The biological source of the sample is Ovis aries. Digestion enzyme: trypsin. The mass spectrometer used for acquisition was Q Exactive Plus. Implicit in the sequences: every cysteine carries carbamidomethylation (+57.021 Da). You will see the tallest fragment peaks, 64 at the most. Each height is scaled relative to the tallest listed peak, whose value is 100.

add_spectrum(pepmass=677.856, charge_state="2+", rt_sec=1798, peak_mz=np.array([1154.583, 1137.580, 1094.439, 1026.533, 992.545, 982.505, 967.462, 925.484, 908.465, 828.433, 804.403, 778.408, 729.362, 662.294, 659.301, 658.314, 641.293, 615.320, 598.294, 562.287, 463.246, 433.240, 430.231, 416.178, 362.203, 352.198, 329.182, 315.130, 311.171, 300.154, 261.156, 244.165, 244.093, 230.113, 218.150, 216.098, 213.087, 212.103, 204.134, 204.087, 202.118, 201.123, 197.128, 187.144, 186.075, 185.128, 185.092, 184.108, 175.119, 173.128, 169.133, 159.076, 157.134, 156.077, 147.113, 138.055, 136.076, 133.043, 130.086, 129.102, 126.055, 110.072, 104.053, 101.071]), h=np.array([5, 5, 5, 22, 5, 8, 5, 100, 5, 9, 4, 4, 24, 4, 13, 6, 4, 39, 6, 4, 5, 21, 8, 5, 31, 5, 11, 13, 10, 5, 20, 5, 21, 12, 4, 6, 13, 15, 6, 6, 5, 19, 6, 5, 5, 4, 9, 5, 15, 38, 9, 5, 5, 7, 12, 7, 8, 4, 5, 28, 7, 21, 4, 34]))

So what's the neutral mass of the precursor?
1353.697 Da, obtained as 2 × (m/z − 1.00728).

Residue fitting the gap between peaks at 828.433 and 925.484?
Gap of 97.051 observed, consistent with residue mass 97.053 for proline (P).

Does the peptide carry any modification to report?
No.

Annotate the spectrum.
101.07  imm Q
159.08  int. TG
169.13  int. PV-CO
173.13  a2
175.12  y1
184.11  int. NP-CO
197.13  int. PV
201.12  b2
202.12  int. QT-CO
212.10  int. NP
216.10  int. NT
230.11  int. QT
311.17  b3-H2O
329.18  b3
430.23  b4
463.25  y9 2+
598.29  y6-NH3
615.32  y6
729.36  y7
828.43  y8
908.47  y9-NH3
925.48  y9
1026.53  y10
1154.58  y11

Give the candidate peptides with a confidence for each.
SLQTPVNPNTGAR
Assignment confidence: 99%
Close rivals: n/a